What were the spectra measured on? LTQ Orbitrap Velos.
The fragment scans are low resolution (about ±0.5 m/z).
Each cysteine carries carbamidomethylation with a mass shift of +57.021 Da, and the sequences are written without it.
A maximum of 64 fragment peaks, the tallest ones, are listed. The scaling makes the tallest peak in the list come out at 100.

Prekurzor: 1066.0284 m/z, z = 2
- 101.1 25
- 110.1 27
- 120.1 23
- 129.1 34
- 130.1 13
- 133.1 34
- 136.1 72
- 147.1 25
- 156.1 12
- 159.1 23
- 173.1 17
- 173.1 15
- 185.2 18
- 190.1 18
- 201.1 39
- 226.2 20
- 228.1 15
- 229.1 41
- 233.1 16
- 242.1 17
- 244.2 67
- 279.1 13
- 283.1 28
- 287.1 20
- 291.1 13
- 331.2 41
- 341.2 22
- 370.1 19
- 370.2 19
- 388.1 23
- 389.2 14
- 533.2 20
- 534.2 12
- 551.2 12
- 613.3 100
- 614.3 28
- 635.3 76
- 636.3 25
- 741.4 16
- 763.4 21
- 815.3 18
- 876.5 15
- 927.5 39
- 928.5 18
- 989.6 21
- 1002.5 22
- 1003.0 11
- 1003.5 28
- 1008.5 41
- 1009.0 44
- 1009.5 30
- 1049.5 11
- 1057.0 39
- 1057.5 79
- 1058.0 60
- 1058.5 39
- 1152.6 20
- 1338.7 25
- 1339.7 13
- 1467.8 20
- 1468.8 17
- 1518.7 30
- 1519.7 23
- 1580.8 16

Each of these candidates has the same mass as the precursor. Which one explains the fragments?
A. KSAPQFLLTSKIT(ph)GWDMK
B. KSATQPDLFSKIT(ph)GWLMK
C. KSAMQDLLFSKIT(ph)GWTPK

Candidate B.

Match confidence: 0.95
Peak annotations: 101.1 a1; 120.1 imm. F; 129.1 y1-H2O; 147.1 y1; 159.1 imm. W; 287.1 b3; 370.1 b4-H2O; 388.1 b4; 613.3 b6; 614.3 b6 M+1; 815.3 y6; 927.5 b16²⁺; 1057.0 p-H2O²⁺; 1058.0 p-NH3²⁺; 1518.7 y12; 1519.7 y12 M+1